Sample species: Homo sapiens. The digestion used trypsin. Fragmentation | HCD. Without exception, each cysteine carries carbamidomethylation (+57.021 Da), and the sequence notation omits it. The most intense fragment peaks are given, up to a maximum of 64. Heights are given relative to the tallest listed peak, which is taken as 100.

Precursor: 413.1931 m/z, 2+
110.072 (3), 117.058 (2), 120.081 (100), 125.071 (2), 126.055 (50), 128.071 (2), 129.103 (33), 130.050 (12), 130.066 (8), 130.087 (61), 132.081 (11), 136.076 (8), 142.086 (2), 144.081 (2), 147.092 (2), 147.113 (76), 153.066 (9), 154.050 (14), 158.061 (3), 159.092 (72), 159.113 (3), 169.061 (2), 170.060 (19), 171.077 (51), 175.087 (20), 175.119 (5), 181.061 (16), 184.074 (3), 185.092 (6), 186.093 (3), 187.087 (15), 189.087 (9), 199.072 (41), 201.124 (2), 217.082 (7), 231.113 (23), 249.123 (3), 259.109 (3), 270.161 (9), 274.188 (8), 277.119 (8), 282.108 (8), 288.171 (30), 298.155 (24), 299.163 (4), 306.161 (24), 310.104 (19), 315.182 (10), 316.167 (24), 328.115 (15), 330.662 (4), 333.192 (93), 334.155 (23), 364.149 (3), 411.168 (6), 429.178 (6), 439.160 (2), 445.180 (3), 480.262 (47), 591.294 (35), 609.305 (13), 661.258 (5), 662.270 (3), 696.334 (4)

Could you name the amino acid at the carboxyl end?
K, that is, lysine.

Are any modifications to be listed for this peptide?
Nope.

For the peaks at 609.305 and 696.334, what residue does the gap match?
That is a gap of 87.029, so it matches serine (S) (residue mass 87.032).

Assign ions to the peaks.
- 147.113: y1+
- 333.192: y2+
- 480.262: y3+
- 609.305: y4+
- 696.334: y5+
- 217.082: b2+
- 129.103: y1-H2O+
- 130.087: y1-NH3+
- 315.182: y2-H2O+
- 316.167: y2-NH3+
- 591.294: y4-H2O+
- 199.072: b2-H2O+
- 328.115: b3-H2O+
- 661.258: b5-H2O+
- 189.087: a2+
- 249.123: internal EF-CO
- 259.109: internal EF-H2O
- 277.119: internal EF
- 306.161: internal FW-CO
- 334.155: internal FW
- 364.149: internal SEF
- 120.081: imm. F
- 159.092: imm. W

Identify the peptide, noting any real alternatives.
ESEFWK
Assignment confidence: 0.99

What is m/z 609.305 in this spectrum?
The peak at m/z 609.305 is assigned to y4+, which represents the last 4 residues (EFWK), charge 1+.